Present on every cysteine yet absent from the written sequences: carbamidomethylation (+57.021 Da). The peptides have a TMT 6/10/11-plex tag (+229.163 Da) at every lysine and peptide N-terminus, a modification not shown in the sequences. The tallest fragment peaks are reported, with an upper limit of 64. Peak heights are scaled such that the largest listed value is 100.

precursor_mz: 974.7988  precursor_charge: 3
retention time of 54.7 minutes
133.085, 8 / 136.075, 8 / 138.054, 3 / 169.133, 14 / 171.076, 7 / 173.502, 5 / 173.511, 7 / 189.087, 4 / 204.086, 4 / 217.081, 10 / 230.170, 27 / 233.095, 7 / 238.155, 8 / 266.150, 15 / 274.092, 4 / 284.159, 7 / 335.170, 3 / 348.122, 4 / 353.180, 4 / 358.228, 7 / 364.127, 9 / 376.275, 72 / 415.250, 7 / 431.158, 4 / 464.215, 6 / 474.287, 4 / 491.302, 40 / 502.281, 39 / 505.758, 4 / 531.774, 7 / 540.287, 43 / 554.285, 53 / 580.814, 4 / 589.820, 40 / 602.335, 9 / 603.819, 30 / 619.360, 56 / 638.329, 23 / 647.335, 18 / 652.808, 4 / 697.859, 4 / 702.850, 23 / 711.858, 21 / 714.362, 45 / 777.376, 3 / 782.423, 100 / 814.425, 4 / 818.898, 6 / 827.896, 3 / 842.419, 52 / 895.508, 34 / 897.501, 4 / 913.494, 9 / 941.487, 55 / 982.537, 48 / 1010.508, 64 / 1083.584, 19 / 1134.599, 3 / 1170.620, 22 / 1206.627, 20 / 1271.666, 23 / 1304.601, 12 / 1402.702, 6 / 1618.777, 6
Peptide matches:
1. QGSPDQVS[Phospho]PVSEMTSTSLYQDK (99%)
PTMs: phosphorylation on S8
Theoretical neutral mass: 2921.3771 Da
Explained intensity: 70%
Protein: Microtubule-associated protein 1B (MAP1B, P46821)
Stretches of unproven order: P4-D5, S8-V10, S11-E12
Fragment annotation:
y(4)	782.423
y(1)	376.275
b(8)-H3PO4	1010.508
y(3)	619.360
b(7)	941.487
b(6)	842.419
y(6)	982.537
b(5)	714.362
y(2)	491.302
b(3)	502.281
y(5)	895.508
cleaved tag	230.170
y(9)	1271.666
y(8)	1170.620
b(10)-H3PO4	1206.627
y(7)	1083.584
internal PVS-H2O	266.150
b(10)	1304.601
internal SE	217.081
y(3)-NH3	602.335
internal VS[Phospho]P	364.127
a(7)	913.494
immonium Y	136.075
internal TS-H2O	171.076
internal MT	233.095
internal PVS	284.159
b(1)	358.228
b(2)	415.250
y(10)	1402.702
y(12)	1618.777
internal TS	189.087
internal SEM	348.122
a(6)	814.425
a(3)	474.287

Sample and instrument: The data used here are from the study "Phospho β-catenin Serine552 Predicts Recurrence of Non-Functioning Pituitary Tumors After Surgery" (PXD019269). The sample derives from Homo sapiens. Recorded for this sample: material: pituitary tumour tissue; clinical group: non-functioning pituitary tumour; extract: TiO2 phosphopeptide enrichment; tmt channels: non-invasive/non-recurrent (126), invasive (127, 129), recurrent (130); fraction: bRPLC fraction 9. Enzymatic digestion was performed using trypsin. Instrument: LTQ Orbitrap; fragmentation: HCD.